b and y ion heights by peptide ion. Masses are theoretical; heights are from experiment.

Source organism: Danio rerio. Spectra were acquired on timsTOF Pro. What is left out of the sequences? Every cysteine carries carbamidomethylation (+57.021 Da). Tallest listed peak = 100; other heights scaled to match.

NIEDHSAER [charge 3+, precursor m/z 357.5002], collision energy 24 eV
175.119	30 = y1
300.148	64 = y5^2
304.162	44 = y2
348.651	38 = b6^2
357.662	33 = y6^2
375.199	99 = y3
384.170	6 = b7^2
422.183	98 = y7^2
462.231	100 = y4
478.725	20 = y8^2
599.290	15 = y5
696.295	26 = b6
714.317	24 = y6
843.359	23 = y7

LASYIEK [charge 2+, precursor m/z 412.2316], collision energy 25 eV
276.155	53 = y2
389.239	78 = y3
435.224	18 = b4
552.303	55 = y4
639.335	100 = y5
710.372	72 = y6

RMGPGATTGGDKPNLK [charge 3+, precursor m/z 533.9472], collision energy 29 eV
260.197	42 = y2
345.170	46 = b3
374.240	28 = y3
386.222	45 = y7^2
414.732	61 = y8^2
465.256	29 = y9^2
471.293	77 = y4
499.245	38 = b5
570.282	100 = b6
599.388	32 = y5
613.801	51 = b13^2
671.329	62 = b7
727.364	51 = b15^2
771.436	21 = y7
772.377	16 = b8
828.457	17 = y8
929.505	38 = y9

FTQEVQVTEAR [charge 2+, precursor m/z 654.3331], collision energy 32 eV
246.156	100 = y2
375.199	87 = y3
377.182	37 = b3
476.246	88 = y4
506.225	78 = b4
575.315	28 = y5
605.293	36 = b5
703.373	16 = y6
733.352	34 = b6
802.442	37 = y7
931.484	78 = y8
1062.510	13 = b9
1133.547	69 = b10

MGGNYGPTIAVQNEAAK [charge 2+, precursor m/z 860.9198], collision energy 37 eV
218.150	31 = y2
289.187	55 = y3
360.134	80 = b4
418.230	65 = y4
523.197	31 = b5
532.273	77 = y5
580.218	100 = b6
660.331	86 = y6
677.271	15 = b7
759.400	35 = y7
830.437	72 = y8
891.403	30 = b9
943.521	15 = y9
962.440	12 = b10
1044.568	62 = y10
1061.508	16 = b11
1141.621	24 = y11
1198.643	16 = y12

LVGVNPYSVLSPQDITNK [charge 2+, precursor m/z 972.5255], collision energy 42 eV
213.160	41 = b2
261.156	38 = y2
270.181	100 = b3
362.203	18 = y3
369.250	76 = b4
475.287	50 = y4
483.293	97 = b5
580.345	21 = b6
590.314	82 = y5
718.373	59 = y6
743.409	30 = b7
815.426	39 = y7
830.441	10 = b8
902.458	70 = y8
929.509	48 = b9
1015.542	19 = y9
1042.593	69 = b10
1114.610	38 = y10
1129.625	32 = b11
1201.642	8 = y11
1226.678	33 = b12
1364.706	43 = y12
1461.758	9 = y13